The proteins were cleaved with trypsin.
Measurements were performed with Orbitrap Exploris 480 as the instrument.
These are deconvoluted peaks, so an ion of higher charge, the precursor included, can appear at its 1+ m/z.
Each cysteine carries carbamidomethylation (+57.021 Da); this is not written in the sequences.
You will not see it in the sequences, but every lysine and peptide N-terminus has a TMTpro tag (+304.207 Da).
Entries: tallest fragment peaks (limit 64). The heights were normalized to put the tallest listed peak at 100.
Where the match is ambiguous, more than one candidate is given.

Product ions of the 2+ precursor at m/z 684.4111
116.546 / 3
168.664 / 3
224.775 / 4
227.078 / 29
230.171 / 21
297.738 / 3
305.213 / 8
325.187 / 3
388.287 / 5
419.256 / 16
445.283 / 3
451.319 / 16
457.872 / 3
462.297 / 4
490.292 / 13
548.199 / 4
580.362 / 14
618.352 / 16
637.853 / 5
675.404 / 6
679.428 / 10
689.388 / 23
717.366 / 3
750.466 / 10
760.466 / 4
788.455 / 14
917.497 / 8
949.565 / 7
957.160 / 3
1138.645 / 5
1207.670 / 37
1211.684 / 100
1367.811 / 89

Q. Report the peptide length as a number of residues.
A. 7 residues long.

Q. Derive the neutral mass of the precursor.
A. Using (m/z − 1.00728) × 2, the mass is 1366.808 Da.

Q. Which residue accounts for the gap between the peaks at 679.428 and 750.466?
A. The step is 71.038; alanine (A) has residue mass 71.037 and matches it.

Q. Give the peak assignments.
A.
- precursor, 1367.811
- b4, 689.388
- y1, 451.319
- b1, 419.256
- b3, 618.352
- b5, 788.455
- y2, 580.362
- b2, 490.292
- y3, 679.428
- y4, 750.466
- whole tag, 305.213
- b6, 917.497
- y6, 949.565
- precursor-H2O++, 675.404
- a2, 462.297
- a5, 760.466

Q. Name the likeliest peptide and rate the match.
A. NAQAVEK (firm)

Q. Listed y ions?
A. y1, y2, y3, y4 and y6.

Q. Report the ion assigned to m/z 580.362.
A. m/z 580.362 = y2; the last 2 residues (EK), charge 1+.